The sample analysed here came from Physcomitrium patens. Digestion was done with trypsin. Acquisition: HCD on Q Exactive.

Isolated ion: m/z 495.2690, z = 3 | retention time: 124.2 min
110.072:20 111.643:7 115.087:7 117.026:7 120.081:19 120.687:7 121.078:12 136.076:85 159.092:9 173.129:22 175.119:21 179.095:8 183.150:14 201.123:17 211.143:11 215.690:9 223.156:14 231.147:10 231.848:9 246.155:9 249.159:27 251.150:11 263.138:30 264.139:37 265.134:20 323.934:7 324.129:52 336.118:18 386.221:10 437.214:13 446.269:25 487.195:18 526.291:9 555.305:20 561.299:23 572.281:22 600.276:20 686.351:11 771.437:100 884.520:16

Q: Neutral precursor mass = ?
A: 1482.785 Da, i.e. (m/z − 1.00728) × 3.

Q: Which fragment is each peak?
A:
* 175.119 = y1
* 246.155 = y2
* 446.269 = y4
* 561.299 = y5
* 771.437 = y7
* 386.221 = y7++
* 884.520 = y8
* 600.276 = b5
* 249.159 = a2
* 572.281 = a5
* 173.129 = IS-CO internal
* 183.150 = IP-CO internal
* 201.123 = IS internal
* 211.143 = IP internal
* 223.156 = HI-CO internal
* 251.150 = HI internal
* 324.129 = GEH internal
* 437.214 = GEHI internal
* 487.195 = YGEH internal
* 110.072 = immonium H
* 136.076 = immonium Y

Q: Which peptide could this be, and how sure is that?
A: IYGEHIPLDISAR (firm, 99%)

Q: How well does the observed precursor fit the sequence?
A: That is an error of +1.4 ppm, since the calculated m/z is 495.2683.

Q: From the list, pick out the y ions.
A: y1, y2, y4, y5, y7 and y8.

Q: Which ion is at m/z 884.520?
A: m/z 884.520: y8, the last 8 residues (IPLDISAR), charge 1+.